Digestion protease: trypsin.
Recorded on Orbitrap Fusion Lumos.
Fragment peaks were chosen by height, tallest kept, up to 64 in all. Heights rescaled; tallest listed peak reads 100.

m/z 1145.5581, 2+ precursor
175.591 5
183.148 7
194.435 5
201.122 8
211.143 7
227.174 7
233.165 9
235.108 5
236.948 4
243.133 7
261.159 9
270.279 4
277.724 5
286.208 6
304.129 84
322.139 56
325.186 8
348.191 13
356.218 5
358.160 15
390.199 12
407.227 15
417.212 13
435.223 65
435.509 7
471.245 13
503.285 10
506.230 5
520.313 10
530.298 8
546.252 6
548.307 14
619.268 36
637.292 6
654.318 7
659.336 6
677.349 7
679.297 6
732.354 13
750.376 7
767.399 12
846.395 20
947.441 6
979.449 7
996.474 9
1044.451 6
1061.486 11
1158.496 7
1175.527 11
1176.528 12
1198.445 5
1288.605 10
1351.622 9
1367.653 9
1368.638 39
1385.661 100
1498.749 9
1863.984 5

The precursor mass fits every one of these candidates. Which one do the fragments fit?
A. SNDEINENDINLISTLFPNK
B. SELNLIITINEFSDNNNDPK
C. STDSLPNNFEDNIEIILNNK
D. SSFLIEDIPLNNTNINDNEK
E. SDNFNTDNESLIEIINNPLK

D = SSFLIEDIPLNNTNINDNEK.

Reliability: 99%
Assigned peaks:
int. IP-CO: 183.148
int. IP: 211.143
int. LI: 227.174
int. FL-CO: 233.165
int. SF: 235.108
int. IE: 243.133
int. FL: 261.159
b(3)-H2O: 304.129
b(3): 322.139
int. PLN: 325.186
int. SFL: 348.191
int. LIE: 356.218
int. IED: 358.160
y(3): 390.199
a(4): 407.227
b(4)-H2O: 417.212
b(4): 435.223
int. LIED: 471.245
int. FLIE: 503.285
a(5): 520.313
b(5)-H2O: 530.298
b(5): 548.307
y(5): 619.268
int. PLNNTN: 654.318
b(6)-H2O: 659.336
b(6): 677.349
y(6): 732.354
y(7): 846.395
y(8): 947.441
y(9)-NH3: 1044.451
y(9): 1061.486
y(10)-NH3: 1158.496
y(10): 1175.527
y(10) M+1: 1176.528
y(11): 1288.605
y(12)-H2O: 1367.653
y(12)-NH3: 1368.638
y(12): 1385.661
y(13): 1498.749